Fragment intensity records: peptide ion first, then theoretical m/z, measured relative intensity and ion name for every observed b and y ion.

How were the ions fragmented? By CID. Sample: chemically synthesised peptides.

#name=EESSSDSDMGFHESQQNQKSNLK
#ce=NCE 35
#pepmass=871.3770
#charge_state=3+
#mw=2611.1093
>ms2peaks
259.092 | 14 b2 / 260.197 | 8 y2 / 295.187 | 5 y5^2 / 346.124 | 69 b3 / 359.216 | 72 y6^2 / 374.240 | 11 y3 / 416.238 | 49 y7^2 / 433.157 | 11 b4 / 461.272 | 112 y4 / 480.267 | 31 y8^2 /
520.189 | 32 b5 / 544.296 | 30 y9^2 / 587.812 | 349 y10^2 / 589.367 | 77 y5 / 635.216 | 36 b6 / 652.334 | 320 y11^2 / 655.236 | 36 b12^2 / 717.425 | 59 y6 / 719.757 | 52 b13^2 / 720.863 | 602 y12^2 /
722.247 | 561 b7 / 763.273 | 72 b14^2 / 794.397 | 181 y13^2 / 822.908 | 877 y14^2 / 827.302 | 312 b15^2 / 831.468 | 118 y7 / 837.274 | 234 b8 / 888.428 | 1000 y15^2 / 891.331 | 43 b16^2 / 945.942 | 168 y16^2 /
948.353 | 16 b17^2 / 959.527 | 62 y8 / 968.315 | 27 b9 / 989.458 | 985 y17^2 / 1012.382 | 5 b18^2 / 1025.336 | 143 b10 / 1046.971 | 663 y18^2 / 1076.430 | 16 b19^2 / 1087.585 | 5 y9 / 1134.003 | 108 y20^2 /
1172.405 | 27 b11 / 1174.617 | 49 y10 / 1176.967 | 38 b21^2 / 1177.519 | 812 y21^2 / 1303.660 | 26 y11 / 1438.506 | 21 b13 / 1781.656 | 5 b16
//

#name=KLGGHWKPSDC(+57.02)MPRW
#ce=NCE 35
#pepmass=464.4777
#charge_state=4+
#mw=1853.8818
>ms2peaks
150.108 | 1 b3^2 / 165.101 | 1 b5^3 / 181.103 | 3 y2^2 / 205.097 | 65 y1 / 227.127 | 5 b6^3 / 229.629 | 95 y3^2 / 242.186 | 7 b2 / 247.148 | 30 b5^2 / 269.826 | 4 b7^3 / 295.149 | 19 y4^2 /
299.208 | 7 b3 / 302.177 | 5 b8^3 / 331.187 | 9 b9^3 / 340.187 | 28 b6^2 / 356.229 | 14 b4 / 361.198 | 22 y2 / 369.530 | 96 b10^3 / 375.165 | 64 y5^2 / 392.848 | 29 y9^3 / 404.235 | 15 b7^2 /
422.873 | 171 b11^3 / 452.761 | 150 b8^2 / 454.874 | 117 y10^3 / 458.251 | 1000 y3 / 466.553 | 1 b12^3 / 476.194 | 29 y7^2 / 493.288 | 20 b5 / 496.277 | 30 b9^2 / 498.904 | 7 b13^3 / 500.561 | 11 y11^3 /
524.721 | 25 y8^2 / 538.575 | 92 y13^3 / 550.938 | 70 b14^3 / 553.791 | 101 b10^2 / 576.270 | 388 y14^3 / 588.768 | 97 y9^2 / 589.292 | 153 y4 / 633.806 | 197 b11^2 / 679.367 | 14 b6 / 681.808 | 104 y10^2 /
699.326 | 55 b12^2 / 749.322 | 46 y5 / 750.337 | 26 y11^2 / 807.359 | 6 y13^2 / 807.462 | 6 b7 / 864.349 | 3 y6 / 904.515 | 1 b8 / 951.381 | 2 y7 / 991.547 | 1 b9 / 1048.434 | 14 y8
//

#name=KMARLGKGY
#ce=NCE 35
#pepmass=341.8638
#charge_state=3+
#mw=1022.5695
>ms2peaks
166.094 | 6 b3^2 / 182.081 | 43 y1 / 184.102 | 1 y3^2 / 239.103 | 18 y2 / 244.144 | 16 b4^2 / 260.143 | 5 b2 / 269.155 | 11 y5^2 / 329.197 | 7 b6^2 / 331.180 | 53 b3 / 347.206 | 1 y6^2 /
367.198 | 16 y3 / 382.724 | 193 y7^2 / 393.244 | 19 b7^2 / 448.245 | 1000 y8^2 / 537.303 | 8 y5 / 600.365 | 6 b5 / 657.386 | 12 b6 / 693.404 | 3 y6
//